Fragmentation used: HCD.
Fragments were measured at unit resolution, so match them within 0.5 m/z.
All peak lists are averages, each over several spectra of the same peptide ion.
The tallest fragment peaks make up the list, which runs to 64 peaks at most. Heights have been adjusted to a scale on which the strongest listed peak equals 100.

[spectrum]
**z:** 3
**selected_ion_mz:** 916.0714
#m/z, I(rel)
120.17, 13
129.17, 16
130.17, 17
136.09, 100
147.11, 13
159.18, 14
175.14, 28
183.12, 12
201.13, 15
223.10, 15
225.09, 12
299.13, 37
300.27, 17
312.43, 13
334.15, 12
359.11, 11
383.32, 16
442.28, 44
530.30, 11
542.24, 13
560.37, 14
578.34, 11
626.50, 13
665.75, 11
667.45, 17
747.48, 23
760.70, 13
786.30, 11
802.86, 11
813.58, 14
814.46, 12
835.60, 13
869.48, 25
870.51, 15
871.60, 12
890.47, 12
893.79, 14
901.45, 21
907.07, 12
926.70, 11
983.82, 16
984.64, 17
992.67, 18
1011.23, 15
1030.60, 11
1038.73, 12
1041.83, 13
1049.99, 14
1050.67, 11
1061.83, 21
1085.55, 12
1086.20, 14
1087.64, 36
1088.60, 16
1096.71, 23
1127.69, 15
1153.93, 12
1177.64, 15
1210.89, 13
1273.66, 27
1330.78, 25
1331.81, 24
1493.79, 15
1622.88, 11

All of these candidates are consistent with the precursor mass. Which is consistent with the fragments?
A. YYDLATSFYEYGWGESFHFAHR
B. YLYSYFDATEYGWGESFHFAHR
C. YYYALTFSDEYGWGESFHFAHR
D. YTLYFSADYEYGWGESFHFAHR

Candidate A. Matched b and y fragment ions: 21 for A, 17 for B, 18 for C and 17 for D.

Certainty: very high
Assigned peaks: 120.17 is immonium F | 136.09 is immonium Y | 159.18 is immonium W | 175.14 is y1 | 299.13 is a2 | 383.32 is y3 | 442.28 is b3 | 530.30 is y4 | 626.50 is b5 | 667.45 is y5 | 747.48 is y12²⁺ | 814.46 is y6 or b7 | 893.79 is y14²⁺ | 901.45 is y7 | 1030.60 is y8 | 1087.64 is y9 | 1088.60 is y9 M+1 | 1096.71 is y18²⁺ | 1210.89 is y20²⁺ | 1273.66 is y10 | 1330.78 is y11 | 1331.81 is y11 M+1 | 1493.79 is y12 | 1622.88 is y13